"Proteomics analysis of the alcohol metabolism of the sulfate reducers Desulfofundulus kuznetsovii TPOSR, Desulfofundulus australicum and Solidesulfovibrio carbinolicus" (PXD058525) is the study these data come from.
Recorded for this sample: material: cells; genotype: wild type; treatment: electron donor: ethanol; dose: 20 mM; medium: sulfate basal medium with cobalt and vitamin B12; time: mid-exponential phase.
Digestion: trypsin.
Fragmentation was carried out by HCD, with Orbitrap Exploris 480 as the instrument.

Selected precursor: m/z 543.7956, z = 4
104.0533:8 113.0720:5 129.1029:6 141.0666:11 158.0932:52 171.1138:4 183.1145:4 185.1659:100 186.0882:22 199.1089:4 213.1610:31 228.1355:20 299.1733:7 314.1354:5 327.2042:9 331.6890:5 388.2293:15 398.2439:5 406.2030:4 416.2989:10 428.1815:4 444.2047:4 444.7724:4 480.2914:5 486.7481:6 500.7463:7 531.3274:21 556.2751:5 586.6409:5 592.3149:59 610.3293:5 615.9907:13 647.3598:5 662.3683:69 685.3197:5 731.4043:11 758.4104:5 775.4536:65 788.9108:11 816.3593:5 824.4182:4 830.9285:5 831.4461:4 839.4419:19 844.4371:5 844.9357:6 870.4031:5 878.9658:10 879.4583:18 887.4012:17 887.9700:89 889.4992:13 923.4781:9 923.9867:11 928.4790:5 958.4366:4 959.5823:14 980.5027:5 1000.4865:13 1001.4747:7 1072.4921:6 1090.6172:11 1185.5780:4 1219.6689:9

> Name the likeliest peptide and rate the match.
VLNAPTDNKEMAIIMDRIK
Confidence in the match: 99%

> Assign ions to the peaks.
185.17 = a2, 887.97 = y15++, 662.37 = y5, 775.45 = y6, 592.31 = y15+++, 158.09 = int NA-CO, 213.16 = b2, 186.09 = int NA, 531.33 = y4, 228.14 = int LN, 839.44 = y14++, 879.46 = y15-NH3++, 388.23 = y6++, 959.58 = y8, 615.99 = y16+++, 788.91 = y13++, 923.99 = y16++ 13C, 1090.62 = y9, 731.40 = y12++, 878.97 = y15-H2O++, 416.30 = y3, 327.20 = b3, 923.48 = y16++, 1219.67 = y10, 104.05 = immonium M, 299.17 = int LNA, 129.10 = y1-H2O, 610.33 = y10++, 556.28 = int PTDNK, 331.69 = y5++, 830.93 = y14-NH3++, 685.32 = int PTDNKE, 480.29 = y8++, 314.14 = int PTD, 398.24 = b4, 980.50 = y17++, 199.11 = int PT, 171.11 = int PT-CO, 428.18 = int PTDN, 444.77 = y7++

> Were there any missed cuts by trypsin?
2 altogether: after K9 and R17.

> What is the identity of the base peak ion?
m/z 185.1659: a2, the first 2 residues (VL), charge 1+, minus CO.

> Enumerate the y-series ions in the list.
y3, y4, y5, y6, y7, y8, y9, y10, y12, y13, y14, y15, y16 and y17.

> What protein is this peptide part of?
Adenosylhomocysteinase (ahcY, A0A4P6HHK5, Solidesulfovibrio carbinolicus), residues 158 to 176.